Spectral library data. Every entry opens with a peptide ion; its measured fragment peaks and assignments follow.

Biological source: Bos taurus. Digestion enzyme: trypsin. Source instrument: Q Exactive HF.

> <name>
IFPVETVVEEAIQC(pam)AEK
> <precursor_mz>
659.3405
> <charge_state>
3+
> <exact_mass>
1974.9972
(147.113, 0.351) <y1>;
(169.134, 0.302) <int(PV-CO)>;
(185.165, 0.349);
(197.129, 0.301) <int(PV)>;
(201.124, 0.264) <int(TV)>;
(212.960, 0.285);
(213.159, 0.151);
(229.119, 0.280) <int(VE)>;
(233.164, 1.000) <a2>;
(241.084, 0.163) <int(EE-H2O)>;
(242.151, 0.108) <int(IQ)>;
(257.161, 0.103);
(258.145, 0.189) <y2-H2O>;
(259.092, 0.313) <int(EE)>;
(261.160, 0.365) <b2>;
(276.157, 0.133) <y2>;
(326.171, 0.490) <int(PVE)>;
(347.191, 0.175) <y3>;
(381.692, 0.091) <y6^2>;
(403.698, 0.223);
(409.209, 0.274);
(427.215, 0.165) <int(PVET)>;
(446.247, 0.182);
(460.247, 0.169);
(477.737, 0.109);
(508.276, 0.272);
(521.240, 0.592) <y4>;
(526.288, 0.302) <int(PVETV)>;
(548.305, 0.113);
(613.269, 0.094);
(625.359, 0.317) <int(PVETVV)>;
(631.285, 0.171) <y5-H2O>;
(632.273, 0.330) <y5-NH3>;
(649.298, 0.739) <y5>;
(687.352, 0.112);
(732.413, 0.142);
(744.390, 0.154);
(754.397, 0.222);
(762.378, 0.653) <y6>;
(768.430, 0.242) <b7-H2O>;
(786.432, 0.114) <b7>;
(806.395, 0.192);
(833.417, 0.648) <y7>;
(869.491, 0.155);
(954.483, 0.234);
(962.460, 0.332) <y8>;
(1091.511, 0.440) <y9>;
(1092.501, 0.196);
(1144.595, 0.110);
(1190.586, 0.204) <y10>
END
Certainty: 0.99

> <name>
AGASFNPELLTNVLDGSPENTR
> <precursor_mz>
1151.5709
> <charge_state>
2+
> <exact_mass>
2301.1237
(168.065, 0.075);
(175.118, 0.124) <y1>;
(204.087, 0.188);
(227.102, 0.147) <int(PE)>;
(244.169, 0.066);
(276.168, 0.125) <y2>;
(287.134, 0.072) <b4>;
(303.556, 0.139);
(325.190, 0.082);
(339.130, 0.079);
(340.188, 0.110) <int(PEL)>;
(366.140, 0.075);
(390.208, 0.106) <y3>;
(416.190, 0.137) <b5-H2O>;
(442.176, 0.116);
(453.271, 0.083) <int(PELL)>;
(459.203, 0.073);
(485.212, 0.075);
(513.210, 0.160);
(530.236, 0.084) <b6-H2O>;
(531.219, 0.233) <b6-NH3>;
(544.744, 0.085);
(548.247, 0.103) <b6>;
(599.280, 0.079) <y5-NH3>;
(616.304, 0.574) <y5>;
(617.298, 0.112);
(651.324, 0.075);
(703.331, 0.090) <y6>;
(705.388, 0.087);
(705.891, 0.099);
(760.355, 0.735) <y7>;
(870.389, 0.100) <b9-NH3>;
(875.386, 0.372) <y8>;
(877.918, 0.081);
(887.427, 0.124) <b9>;
(937.926, 0.079);
(983.469, 0.113) <b10-NH3>;
(988.468, 0.601) <y9>;
(1087.535, 0.257) <y10>;
(1111.080, 0.104);
(1142.553, 0.073) <p-H2O^2>;
(1201.570, 0.380) <y11>;
(1297.674, 0.093);
(1302.635, 0.689) <y12>;
(1319.138, 0.080);
(1380.111, 0.089);
(1415.714, 0.549) <y13>;
(1416.693, 0.192);
(1528.793, 0.218) <y14>;
(1754.896, 1.000) <y16>;
(1755.877, 0.646);
(1868.917, 0.174) <y17>;
(1869.892, 0.170)
END
Certainty: 0.99

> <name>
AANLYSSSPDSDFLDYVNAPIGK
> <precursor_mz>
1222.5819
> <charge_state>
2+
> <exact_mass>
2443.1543
(168.065, 0.150);
(200.139, 0.088) <int(NL-CO)>;
(204.088, 0.175);
(204.134, 0.277) <y2>;
(228.134, 0.103) <int(NL)>;
(257.124, 0.573) <b3>;
(268.165, 0.080) <int(PIG)>;
(293.646, 0.077);
(303.551, 0.099);
(303.583, 0.170);
(342.213, 0.247) <a4>;
(366.139, 0.164);
(370.207, 0.344) <b4>;
(414.270, 1.000) <y4>;
(439.229, 0.115);
(440.214, 0.092);
(467.780, 0.083);
(480.250, 0.127);
(485.307, 0.184) <y5>;
(488.251, 0.126);
(502.542, 0.080);
(505.274, 0.081) <a5>;
(516.244, 0.111) <b5-NH3>;
(526.259, 0.118);
(533.271, 0.140) <b5>;
(575.276, 0.121);
(599.353, 0.481) <y6>;
(603.272, 0.099) <b6-NH3>;
(698.415, 0.178) <y7>;
(861.477, 0.243) <y8>;
(942.114, 0.105);
(953.398, 0.088);
(976.502, 0.174) <y9>;
(1089.595, 0.112) <y10>;
(1204.563, 0.136);
(1236.653, 0.122) <y11>;
(1237.529, 0.151);
(1438.740, 0.103) <y13>;
(1553.715, 0.104);
(1650.804, 0.883) <y15>;
(1737.826, 0.236) <y16>;
(1738.858, 0.109);
(1771.849, 0.190);
(1824.853, 0.184) <y17>;
(1825.834, 0.115);
(1911.915, 0.376) <y18>;
(2489.233, 0.143)
END
Certainty: 0.99

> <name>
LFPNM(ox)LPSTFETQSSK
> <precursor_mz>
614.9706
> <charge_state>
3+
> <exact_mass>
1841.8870
(129.102, 0.574) <y1-H2O>;
(130.086, 0.406) <y1-NH3>;
(147.113, 0.581) <y1>;
(175.120, 0.365);
(185.165, 0.239);
(187.072, 0.126);
(187.108, 0.248);
(199.181, 0.122);
(212.103, 0.229);
(213.158, 0.122);
(215.103, 0.154);
(226.119, 0.151);
(233.165, 1.000) <a2>;
(234.143, 0.144) <y2>;
(244.166, 0.145);
(249.123, 0.131);
(261.160, 0.299) <b2>;
(262.086, 0.144);
(267.149, 0.128);
(294.181, 0.543);
(295.140, 0.159);
(300.156, 0.144);
(321.176, 0.146) <y3>;
(328.185, 0.138);
(345.225, 0.128);
(359.137, 0.621) <int(PNM(ox))>;
(401.202, 0.344);
(405.211, 0.178);
(423.228, 0.132);
(444.227, 0.141);
(472.221, 0.567) <int(PNM(ox)L)>;
(516.243, 0.153);
(521.762, 0.564);
(532.282, 0.139) <y5-H2O>;
(538.251, 0.127);
(549.314, 0.150);
(550.283, 0.452) <y5>;
(551.276, 0.148);
(556.279, 0.140);
(592.292, 0.157);
(605.294, 0.158);
(605.786, 0.159);
(619.289, 0.219) <b5>;
(634.293, 0.150);
(664.339, 0.331);
(679.326, 0.599) <y6>;
(732.368, 0.183) <b6>;
(747.377, 0.128);
(801.388, 0.261);
(806.358, 0.548);
(826.398, 0.402) <y7>;
(858.392, 0.287);
(907.419, 0.159);
(927.447, 0.184) <y8>;
(929.436, 0.378);
(935.406, 0.564);
(978.461, 0.173);
(1014.477, 0.315) <y9>;
(1015.522, 0.179);
(1054.471, 0.178);
(1075.504, 0.128);
(1082.486, 0.156);
(1111.528, 0.611) <y10>;
(1112.509, 0.265)
END
Certainty: 0.99

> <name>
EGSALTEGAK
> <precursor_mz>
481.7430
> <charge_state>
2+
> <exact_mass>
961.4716
(70.066, 0.239);
(72.081, 0.264);
(74.061, 0.357) <Imm-T>;
(84.045, 0.132) <Imm-E-H2O>;
(84.081, 0.321) <Imm-K-NH3>;
(86.060, 0.065);
(86.097, 0.359) <Imm-L/I>;
(101.071, 0.175);
(102.055, 0.106) <a1>;
(110.071, 0.195);
(112.088, 0.074);
(114.055, 0.136);
(115.086, 0.096);
(129.103, 0.440) <y1-H2O>;
(130.087, 0.189) <y1-NH3>;
(131.081, 0.077);
(136.076, 0.078);
(141.065, 0.089);
(147.113, 0.257) <y1>;
(159.076, 0.167) <a2>;
(169.061, 0.130) <b2-H2O>;
(169.097, 0.106);
(175.120, 0.255);
(187.072, 0.074) <b2>;
(197.091, 0.066);
(212.969, 0.149);
(215.103, 0.124);
(216.135, 0.069);
(254.113, 0.092);
(255.146, 0.219);
(256.092, 0.130) <b3-H2O>;
(275.171, 0.195) <y3>;
(281.124, 0.177);
(287.135, 0.062);
(299.135, 0.253);
(309.119, 0.205);
(327.130, 0.333) <b4-H2O>;
(364.157, 0.058);
(371.240, 0.111);
(374.710, 0.105);
(382.173, 0.059);
(384.720, 0.087);
(386.206, 0.061) <y4-H2O>;
(393.235, 0.346);
(394.169, 0.057);
(404.215, 0.136) <y4>;
(412.219, 0.073);
(418.241, 0.083);
(425.234, 0.267);
(435.238, 0.113);
(440.753, 0.154);
(441.248, 0.139);
(446.217, 0.187);
(449.760, 1.000);
(472.749, 0.110);
(473.249, 0.145);
(499.334, 0.126);
(505.261, 0.724) <y5>;
(563.330, 0.115);
(618.344, 0.298) <y6>;
(684.413, 0.113);
(689.385, 0.064) <y7>;
(748.415, 0.074);
(777.406, 0.060)
END
Certainty: 0.99